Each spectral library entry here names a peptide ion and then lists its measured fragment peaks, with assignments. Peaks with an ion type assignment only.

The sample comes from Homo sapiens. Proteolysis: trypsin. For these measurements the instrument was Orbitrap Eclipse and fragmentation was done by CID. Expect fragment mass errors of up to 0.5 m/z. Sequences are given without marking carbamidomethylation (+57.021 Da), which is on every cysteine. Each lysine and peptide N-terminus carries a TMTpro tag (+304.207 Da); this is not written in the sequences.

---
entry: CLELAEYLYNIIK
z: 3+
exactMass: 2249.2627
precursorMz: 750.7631
mzs: [451.31,452.29,564.40,565.40,592.44,649.02,677.46,678.49,730.54,787.60,791.48,792.52,844.16,900.67,1020.51,1021.54]
intensities: [0.212,0.037,0.438,0.097,0.111,0.182,0.032,0.010,0.153,0.063,0.043,0.015,1.000,0.257,0.025,0.011]
assignment: ["y(1)","y(1) M+1","y(2)","y(2) M+1","b(7)(2+)","b(8)(2+)","y(3)","y(3) M+1","b(9)(2+)","b(10)(2+)","y(4)","y(4) M+1","b(11)(2+)","b(12)(2+)","b(6)","b(6) M+1"]
Match confidence: 99%

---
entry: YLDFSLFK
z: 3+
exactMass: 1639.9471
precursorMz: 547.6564
mzs: [399.70,451.38,452.38,465.86,513.39,522.39,595.98,598.43,599.43,843.50,912.54,913.52,930.53,931.59,1043.64,1044.73]
intensities: [0.021,0.427,0.047,0.069,1.000,0.512,0.471,0.785,0.118,0.022,0.105,0.038,0.078,0.020,0.065,0.020]
assignment: ["y(4)(2+)","y(1)","y(1) M+1","b(5)(2+)","b(6)-18(2+)","b(6)(2+)","b(7)(2+)","y(2)","y(2) M+1","b(4)","b(5)-18","b(5)-18 M+1","b(5)","b(5) M+1","b(6)","b(6) M+1"]
Match confidence: 99%

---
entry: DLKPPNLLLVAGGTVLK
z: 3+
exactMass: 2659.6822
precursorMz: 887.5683
mzs: [451.38,564.43,663.46,750.30,764.55,806.97,821.59,847.60,848.80,856.46,878.56,920.81,949.00,949.63,965.67,990.77,999.74,1040.38,1105.67]
intensities: [0.323,0.643,0.222,0.418,0.171,0.715,0.314,0.134,0.162,1.000,0.245,0.537,0.321,0.466,0.194,0.282,0.466,0.987,0.256]
assignment: ["y(1)","y(2)","y(3)","b(8)(2+)","y(4)","b(9)(2+)","y(5)","b(10)-18(2+)","y(14)(2+)","b(10)(2+)","y(6)","b(12)(2+)","b(13)(2+)","y(7)","b(3)","b(14)-18(2+)","b(14)(2+)","b(15)-18(2+)","b(16)(2+)"]
Match confidence: 99%